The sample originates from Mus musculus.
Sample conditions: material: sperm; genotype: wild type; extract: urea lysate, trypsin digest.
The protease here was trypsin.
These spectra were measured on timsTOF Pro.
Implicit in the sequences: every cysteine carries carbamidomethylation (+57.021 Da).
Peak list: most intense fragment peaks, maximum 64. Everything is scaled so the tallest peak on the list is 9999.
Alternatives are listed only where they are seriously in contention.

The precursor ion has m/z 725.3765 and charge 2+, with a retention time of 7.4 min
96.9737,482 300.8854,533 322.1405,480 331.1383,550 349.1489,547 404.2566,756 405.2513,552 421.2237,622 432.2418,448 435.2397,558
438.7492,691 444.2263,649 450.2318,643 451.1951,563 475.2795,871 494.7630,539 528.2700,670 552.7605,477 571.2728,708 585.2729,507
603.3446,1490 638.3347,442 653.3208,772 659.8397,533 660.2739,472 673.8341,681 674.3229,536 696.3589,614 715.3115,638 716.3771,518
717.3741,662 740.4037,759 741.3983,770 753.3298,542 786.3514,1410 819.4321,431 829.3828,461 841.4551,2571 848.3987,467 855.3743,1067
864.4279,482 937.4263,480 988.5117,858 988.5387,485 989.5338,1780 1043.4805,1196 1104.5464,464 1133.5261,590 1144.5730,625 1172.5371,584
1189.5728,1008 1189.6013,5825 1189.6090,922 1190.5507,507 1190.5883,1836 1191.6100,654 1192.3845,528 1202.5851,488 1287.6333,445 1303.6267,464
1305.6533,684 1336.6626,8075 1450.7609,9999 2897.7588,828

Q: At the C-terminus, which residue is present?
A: Lysine, symbol K.

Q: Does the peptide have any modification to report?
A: No modifications to list.

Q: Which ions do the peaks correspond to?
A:
  1336.6626 y_13
  1189.6013 y_12
  841.4551 y_8
  603.3446 y_6
  475.2795 y_5
  988.5117 y_9
  740.4037 y_7
  404.2566 y_4
  444.2263 b_5-H2O
  421.2237 y_8^2+
  1133.5261 b_11
  349.1489 internal FGGS
  494.7630 y_9^2+
  659.8397 y_13-H2O^2+
  716.3771 prec-H2O^2+
  1303.6267 b_13
  829.3828 b_8-H2O

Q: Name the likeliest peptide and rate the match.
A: LFGGSFTHQASVAK
Estimated confidence: 99%
Close rivals: none found

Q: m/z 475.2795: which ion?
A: At m/z 475.2795 the ion is y_5, which denotes the last 5 residues (ASVAK), charge 1+.